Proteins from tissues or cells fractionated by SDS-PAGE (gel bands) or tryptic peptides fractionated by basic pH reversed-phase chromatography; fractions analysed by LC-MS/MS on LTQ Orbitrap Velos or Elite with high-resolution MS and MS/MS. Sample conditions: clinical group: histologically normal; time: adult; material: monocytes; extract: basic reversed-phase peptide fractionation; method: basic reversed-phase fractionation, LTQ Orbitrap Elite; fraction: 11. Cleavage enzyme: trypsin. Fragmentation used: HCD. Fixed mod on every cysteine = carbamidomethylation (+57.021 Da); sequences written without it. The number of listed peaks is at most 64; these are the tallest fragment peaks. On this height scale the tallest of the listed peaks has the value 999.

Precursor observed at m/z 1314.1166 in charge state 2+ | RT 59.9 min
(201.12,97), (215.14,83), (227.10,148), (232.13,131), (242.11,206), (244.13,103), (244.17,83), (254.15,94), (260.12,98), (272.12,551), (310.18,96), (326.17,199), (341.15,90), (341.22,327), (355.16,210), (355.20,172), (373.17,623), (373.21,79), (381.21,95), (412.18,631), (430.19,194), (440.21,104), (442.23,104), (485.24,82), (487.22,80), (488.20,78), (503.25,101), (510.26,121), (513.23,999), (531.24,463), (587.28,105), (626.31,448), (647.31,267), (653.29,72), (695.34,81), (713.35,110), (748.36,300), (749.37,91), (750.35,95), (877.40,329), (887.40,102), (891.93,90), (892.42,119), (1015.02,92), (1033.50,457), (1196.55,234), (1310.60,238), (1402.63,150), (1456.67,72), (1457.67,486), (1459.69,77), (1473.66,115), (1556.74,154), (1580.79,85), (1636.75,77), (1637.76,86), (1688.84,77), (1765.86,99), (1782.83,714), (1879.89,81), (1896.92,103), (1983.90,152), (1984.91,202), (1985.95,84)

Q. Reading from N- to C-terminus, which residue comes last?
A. Lysine, i.e. K.

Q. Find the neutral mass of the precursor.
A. 2626.219 Da. Working: subtract the proton mass 1.00728 from the m/z, then multiply by 2.

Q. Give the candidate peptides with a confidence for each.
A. {"(+43.01)-DITGTLSNPEVFNYGVETHEAYK": "very high"}

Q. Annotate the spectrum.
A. LS internal 201.12, IT internal 215.14, PE internal 227.10, TGT-H2O internal 242.11, a2+ 244.13, TGT internal 260.12, b2+ 272.12, y2+ 310.18, PEV internal 326.17, NPE internal 341.15, b3-H2O+ 355.16, b3+ 373.17, ITGT internal 373.21, y3+ 381.21, b4-H2O+ 412.18, b4+ 430.19, NPEV internal 440.21, a5+ 503.25, y4+ 510.26, b5-H2O+ 513.23, b5+ 531.24, PEVFN internal 587.28, b6-H2O+ 626.31, y5+ 647.31, b7-H2O+ 713.35, y6+ 748.36, y7+ 877.40, y15++ 891.93, y9+ 1033.50, y10+ 1196.55, y11+ 1310.60, y12+ 1457.67, y13+ 1556.74, y15+ 1782.83, y17+ 1983.90, y17+ isotope 1984.91

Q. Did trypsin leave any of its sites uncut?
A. Zero.

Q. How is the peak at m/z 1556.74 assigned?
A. Assignment for m/z 1556.74: y13+, i.e. the last 13 residues (VFNYGVETHEAYK), charge 1+.

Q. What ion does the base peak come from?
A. The peak at m/z 513.23 is b5-H2O+: the first 5 residues (DITGT), charge 1+ after loss of water.

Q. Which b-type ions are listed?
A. b2, b3, b4 and b5.